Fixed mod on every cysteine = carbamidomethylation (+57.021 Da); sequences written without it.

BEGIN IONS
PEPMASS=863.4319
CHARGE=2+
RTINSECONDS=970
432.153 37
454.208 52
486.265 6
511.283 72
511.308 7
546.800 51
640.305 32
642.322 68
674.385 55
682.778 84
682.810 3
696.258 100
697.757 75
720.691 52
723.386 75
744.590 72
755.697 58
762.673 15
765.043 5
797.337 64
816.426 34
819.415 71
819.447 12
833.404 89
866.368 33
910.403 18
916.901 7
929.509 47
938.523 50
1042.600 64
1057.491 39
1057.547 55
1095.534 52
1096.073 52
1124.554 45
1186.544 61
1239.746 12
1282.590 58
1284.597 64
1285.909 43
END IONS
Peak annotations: 454.208 = y3+ +CFK, 797.337 = y6+ +LDD, 1057.491 = y8+ +FL, 1282.590 = y10+ +PQ, 816.426 = b7+, 929.509 = b8+ +L, 1042.600 = b9+ +L
Top candidate: TTQIPQFLLDDCFK
Posterior probability: 90%
Alternatives: n/a
Mods: only the fixed ones
Elemental formula: C78H120N18O24S
Calculated monoisotopic mass: 1724.8444 Da
Precursor error: +2.8 ppm
Bonds covered: 6 of 13
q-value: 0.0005
From protein: 3'-5' RNA helicase YTHDC2 (Ythdc2, B2RR83)
Residues: 238-251
Protein's organism: Mus musculus
Precursor neutral mass: 1724.849 Da

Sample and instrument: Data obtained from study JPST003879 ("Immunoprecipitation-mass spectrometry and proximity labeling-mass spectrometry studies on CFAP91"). Sampled organism(s): Mus musculus. Recorded for this sample: method: nanoLC-MS/MS, timsTOF Pro. The protease used was trypsin.